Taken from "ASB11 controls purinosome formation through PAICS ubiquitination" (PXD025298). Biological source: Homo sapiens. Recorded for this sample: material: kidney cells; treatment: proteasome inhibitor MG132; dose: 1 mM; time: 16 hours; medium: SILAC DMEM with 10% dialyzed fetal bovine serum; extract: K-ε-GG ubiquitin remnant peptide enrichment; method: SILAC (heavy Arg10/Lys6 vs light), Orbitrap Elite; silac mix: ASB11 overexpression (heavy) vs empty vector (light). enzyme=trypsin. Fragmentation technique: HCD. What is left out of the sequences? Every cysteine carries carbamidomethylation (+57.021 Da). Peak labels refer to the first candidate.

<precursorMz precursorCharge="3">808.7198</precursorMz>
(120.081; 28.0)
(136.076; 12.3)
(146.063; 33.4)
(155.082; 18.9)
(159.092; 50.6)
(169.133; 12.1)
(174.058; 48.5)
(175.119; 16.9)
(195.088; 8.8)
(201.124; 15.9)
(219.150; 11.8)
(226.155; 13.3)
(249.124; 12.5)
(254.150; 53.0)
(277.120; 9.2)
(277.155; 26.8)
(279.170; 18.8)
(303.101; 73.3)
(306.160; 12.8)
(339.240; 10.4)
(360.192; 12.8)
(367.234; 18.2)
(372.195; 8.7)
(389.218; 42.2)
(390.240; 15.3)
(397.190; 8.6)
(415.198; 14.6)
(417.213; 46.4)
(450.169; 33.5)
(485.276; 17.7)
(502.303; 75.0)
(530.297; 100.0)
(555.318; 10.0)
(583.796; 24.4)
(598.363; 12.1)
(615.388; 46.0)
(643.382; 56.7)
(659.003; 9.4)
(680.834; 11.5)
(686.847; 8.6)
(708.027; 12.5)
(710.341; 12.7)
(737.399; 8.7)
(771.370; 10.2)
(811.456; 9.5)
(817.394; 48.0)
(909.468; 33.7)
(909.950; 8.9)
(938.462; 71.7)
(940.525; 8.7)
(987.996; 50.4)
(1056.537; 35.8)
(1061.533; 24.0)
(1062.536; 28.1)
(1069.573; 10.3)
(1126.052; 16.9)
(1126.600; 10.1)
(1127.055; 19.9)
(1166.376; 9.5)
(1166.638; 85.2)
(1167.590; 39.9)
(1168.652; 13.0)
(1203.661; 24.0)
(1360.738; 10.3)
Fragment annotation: 120.08 [immonium F]; 136.08 [immonium Y]; 146.06 [a1]; 174.06 [b1]; 175.12 [y1]; 303.10 [b2]; 450.17 [b3]; 583.80 [y9^2]; 659.00 [y15^3]; 680.83 [y11^2]; 708.03 [y16^3]; 817.39 [y13^2]; 938.46 [y14^2]; 988.00 [y15^2]; 1061.53 [y16^2]; 1126.05 [y17^2]
Top candidate: (ac)-MEFVK(gg)CLGHPEEFYNLVR [99%]
Modifications: acetylation on the N-terminus and a diglycine remnant of ubiquitin on K5
Precursor mass error: -1.1 ppm
Intensity explained: 31%
Backbone bonds with an ion: 8 of 17
Source protein: Squalene synthase (FDFT1, P37268)
Location: 1-18
Organism: Homo sapiens
Measured neutral mass: 2423.138 Da
Order not shown by the fragments: C6-L7, G8-H9, P10-V17